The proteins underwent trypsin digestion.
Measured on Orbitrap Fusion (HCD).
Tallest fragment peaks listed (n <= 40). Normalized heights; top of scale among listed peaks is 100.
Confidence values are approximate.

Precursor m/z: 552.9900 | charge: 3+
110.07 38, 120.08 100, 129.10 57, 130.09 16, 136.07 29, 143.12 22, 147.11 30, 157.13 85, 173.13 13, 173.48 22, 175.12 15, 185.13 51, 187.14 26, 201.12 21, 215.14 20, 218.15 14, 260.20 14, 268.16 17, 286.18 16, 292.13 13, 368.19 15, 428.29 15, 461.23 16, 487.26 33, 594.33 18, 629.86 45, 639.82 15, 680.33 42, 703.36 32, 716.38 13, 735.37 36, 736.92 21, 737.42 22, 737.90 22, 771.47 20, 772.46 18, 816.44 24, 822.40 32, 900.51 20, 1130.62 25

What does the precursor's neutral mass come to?
1655.948 Da, from (m/z − 1.00728) × 3.

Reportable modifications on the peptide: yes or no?
No.

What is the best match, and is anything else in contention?
- IATLASSLEGGKTPIAK | 0.99

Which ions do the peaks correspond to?
129.10	y1-H2O
130.09	y1-NH3
147.11	y1
157.13	a2
185.13	b2
201.12	y2-NH3
218.15	y2
268.16	b3-H2O
286.18	b3
428.29	y4
594.33	y12(2+)
629.86	y13(2+)
736.92	y15(2+)
737.42	y15(2+) 13C
771.47	y8
900.51	y9